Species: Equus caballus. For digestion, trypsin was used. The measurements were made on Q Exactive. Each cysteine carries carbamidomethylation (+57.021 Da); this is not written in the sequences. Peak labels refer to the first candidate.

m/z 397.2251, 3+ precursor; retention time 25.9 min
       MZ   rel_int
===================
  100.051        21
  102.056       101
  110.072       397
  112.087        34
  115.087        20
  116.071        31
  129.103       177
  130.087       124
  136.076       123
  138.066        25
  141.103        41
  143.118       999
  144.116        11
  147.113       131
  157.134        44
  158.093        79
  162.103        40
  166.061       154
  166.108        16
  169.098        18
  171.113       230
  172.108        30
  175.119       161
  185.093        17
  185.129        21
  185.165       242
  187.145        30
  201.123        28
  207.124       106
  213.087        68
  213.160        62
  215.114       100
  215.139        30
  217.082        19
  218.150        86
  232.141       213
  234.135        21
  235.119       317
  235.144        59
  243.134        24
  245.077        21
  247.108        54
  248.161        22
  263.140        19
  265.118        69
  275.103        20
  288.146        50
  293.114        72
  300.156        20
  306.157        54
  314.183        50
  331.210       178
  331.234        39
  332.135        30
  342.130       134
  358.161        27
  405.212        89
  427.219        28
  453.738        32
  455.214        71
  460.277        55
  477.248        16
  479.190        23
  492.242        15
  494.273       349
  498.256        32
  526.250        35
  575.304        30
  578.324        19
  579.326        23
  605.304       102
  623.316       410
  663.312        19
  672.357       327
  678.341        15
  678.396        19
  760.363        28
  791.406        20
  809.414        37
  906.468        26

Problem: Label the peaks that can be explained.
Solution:
102.056 imm. E
110.072 imm. H
129.103 y1-H2O
130.087 y1-NH3
147.113 y1
185.165 a2
201.123 y2-NH3
213.160 b2
218.150 y2
306.157 internal APH
331.234 y3
342.130 internal PDE
358.161 internal DEL
405.212 y7^2
453.738 y8^2
455.214 internal PDEL
460.277 y4
479.190 internal HPDE
526.250 internal PDELA
575.304 y5
672.357 y6
791.406 y7-H2O
809.414 y7
906.468 y8

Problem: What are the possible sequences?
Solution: VLAPHPDELAK
Reliability: 0.99

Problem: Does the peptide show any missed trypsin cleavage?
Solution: None.

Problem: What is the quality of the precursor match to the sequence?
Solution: By calculation the m/z is 397.2240, which means an error of +2.7 ppm.

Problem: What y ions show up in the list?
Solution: y1, y2, y3, y4, y5, y6, y7 and y8.